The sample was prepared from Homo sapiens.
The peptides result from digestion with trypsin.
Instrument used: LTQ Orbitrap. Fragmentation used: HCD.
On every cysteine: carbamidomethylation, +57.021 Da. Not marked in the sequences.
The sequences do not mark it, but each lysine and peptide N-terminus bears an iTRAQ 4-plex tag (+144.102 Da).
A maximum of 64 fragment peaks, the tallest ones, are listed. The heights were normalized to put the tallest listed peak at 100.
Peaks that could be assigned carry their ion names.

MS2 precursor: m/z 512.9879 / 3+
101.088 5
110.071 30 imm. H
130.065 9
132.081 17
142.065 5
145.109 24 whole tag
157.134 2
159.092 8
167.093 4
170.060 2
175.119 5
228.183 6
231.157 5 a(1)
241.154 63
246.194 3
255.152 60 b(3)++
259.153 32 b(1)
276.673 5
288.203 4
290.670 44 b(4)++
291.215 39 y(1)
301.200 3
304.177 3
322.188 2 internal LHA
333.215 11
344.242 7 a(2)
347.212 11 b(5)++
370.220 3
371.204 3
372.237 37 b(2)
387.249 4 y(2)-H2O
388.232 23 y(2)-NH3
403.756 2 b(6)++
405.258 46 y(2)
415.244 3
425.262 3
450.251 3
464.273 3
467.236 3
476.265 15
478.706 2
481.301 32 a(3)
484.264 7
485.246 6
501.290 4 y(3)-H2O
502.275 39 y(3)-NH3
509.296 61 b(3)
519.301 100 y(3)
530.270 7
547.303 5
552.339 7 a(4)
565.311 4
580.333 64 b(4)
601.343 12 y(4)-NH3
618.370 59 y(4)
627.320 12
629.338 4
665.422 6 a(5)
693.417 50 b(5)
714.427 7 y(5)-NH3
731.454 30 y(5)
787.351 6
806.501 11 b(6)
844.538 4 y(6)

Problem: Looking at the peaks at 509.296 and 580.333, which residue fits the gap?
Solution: Between the peaks lies a gap of 71.037, matching alanine (A), for which the residue mass is 71.037.

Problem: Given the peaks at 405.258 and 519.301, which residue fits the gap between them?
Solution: The spacing of 114.043 matches asparagine (N), whose residue mass is 114.043.

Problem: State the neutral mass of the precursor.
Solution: 1535.942 Da [(m/z − 1.00728) × 3].

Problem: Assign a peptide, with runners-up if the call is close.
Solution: NLHALILVNNK (almost certain)

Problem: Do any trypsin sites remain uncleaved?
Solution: The peptide contains none.

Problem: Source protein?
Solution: Decorin (DCN, P07585), residues 106 to 116.